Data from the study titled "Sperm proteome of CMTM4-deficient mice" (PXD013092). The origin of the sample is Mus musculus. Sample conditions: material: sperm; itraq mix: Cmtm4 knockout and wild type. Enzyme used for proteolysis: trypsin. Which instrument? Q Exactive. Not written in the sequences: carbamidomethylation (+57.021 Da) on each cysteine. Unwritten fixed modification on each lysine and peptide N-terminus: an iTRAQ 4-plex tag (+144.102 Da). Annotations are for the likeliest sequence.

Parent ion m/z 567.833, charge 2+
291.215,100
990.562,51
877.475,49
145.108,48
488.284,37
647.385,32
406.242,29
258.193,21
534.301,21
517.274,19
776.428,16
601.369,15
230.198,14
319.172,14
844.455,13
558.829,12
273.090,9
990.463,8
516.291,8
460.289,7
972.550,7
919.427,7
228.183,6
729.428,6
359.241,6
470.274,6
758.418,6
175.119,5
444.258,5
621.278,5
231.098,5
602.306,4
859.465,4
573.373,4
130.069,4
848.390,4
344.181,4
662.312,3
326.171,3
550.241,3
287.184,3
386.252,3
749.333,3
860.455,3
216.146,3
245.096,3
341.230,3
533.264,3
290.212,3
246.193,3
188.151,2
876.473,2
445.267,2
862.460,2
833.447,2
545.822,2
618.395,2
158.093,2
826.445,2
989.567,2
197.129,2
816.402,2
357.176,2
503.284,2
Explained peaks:
ion	m/z
y1 +K	291.215
y2 +D	406.242
y3 +Q	534.301
y4 +L	647.385
y5 +E	776.428
y6 +T	877.475
b1 +L	258.193
b2 +T	359.241
b3 +E	488.284
b4 +L	601.369
b5 +Q	729.428
b6 +D	844.455
y3-H2O	516.291
y3-NH3	517.274
y5-H2O	758.418
y6-H2O	859.465
y6-NH3	860.455
b2-H2O	341.230
b3-H2O	470.274
b6-H2O	826.445
a1	230.198
a3	460.289
a4	573.373
parent-H2O++	558.829
int(TE)	231.098
int(TEL-H2O)	326.171
int(TEL)	344.181
int(LQD)	357.176
intact tag	145.108
Peptide: LTELQDK
Est. probability: 0.99
PTMs: only the fixed ones
Chemical formula: C44[13C]6H87N11[15N]2O16
Protein match: Coiled-coil domain-containing protein 136 (Ccdc136, Q3TVA9)
Location: 541-547
Protein's organism: Mus musculus
Stretches of unproven order: none